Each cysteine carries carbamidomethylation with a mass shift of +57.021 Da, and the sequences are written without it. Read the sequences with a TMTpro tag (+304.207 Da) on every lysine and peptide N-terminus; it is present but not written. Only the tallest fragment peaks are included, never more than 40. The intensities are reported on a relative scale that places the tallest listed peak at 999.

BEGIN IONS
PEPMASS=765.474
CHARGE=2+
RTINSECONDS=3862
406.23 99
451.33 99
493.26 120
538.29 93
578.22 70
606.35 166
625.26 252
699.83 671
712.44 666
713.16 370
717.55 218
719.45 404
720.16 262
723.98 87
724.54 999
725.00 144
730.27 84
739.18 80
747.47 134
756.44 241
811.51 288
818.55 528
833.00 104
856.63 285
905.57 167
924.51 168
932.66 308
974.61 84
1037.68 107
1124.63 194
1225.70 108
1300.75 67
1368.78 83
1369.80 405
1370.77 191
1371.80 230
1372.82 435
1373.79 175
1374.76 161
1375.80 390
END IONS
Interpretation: TSLLVSSSK 99%
PTMs: only the fixed ones; Theoretical neutral mass: 1528.9322 Da; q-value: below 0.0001; Species: Streptomyces formicae; Precursor neutral mass: 1528.933 Da; Order taken from the database: none
Peak annotations: 406.23 = b_1; 451.33 = y_1; 493.26 = b_2; 538.29 = y_2; 578.22 = a_3; 606.35 = b_3; 625.26 = y_3; 712.44 = y_4; 719.45 = b_4; 756.44 = precursor-H2O(2+); 811.51 = y_5; 818.55 = b_5; 905.57 = b_6; 924.51 = y_6; 974.61 = b_7-H2O; 1037.68 = y_7; 1124.63 = y_8

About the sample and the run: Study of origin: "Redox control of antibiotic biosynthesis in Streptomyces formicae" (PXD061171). The specimen is from Streptomyces formicae. Sample conditions: material: whole-cell biomass; medium: SFM agar; time: 5 days growth. Proteolytic enzyme: trypsin. Which instrument and fragmentation? Orbitrap Eclipse and CID. Fragment m/z values are accurate only to about 0.5.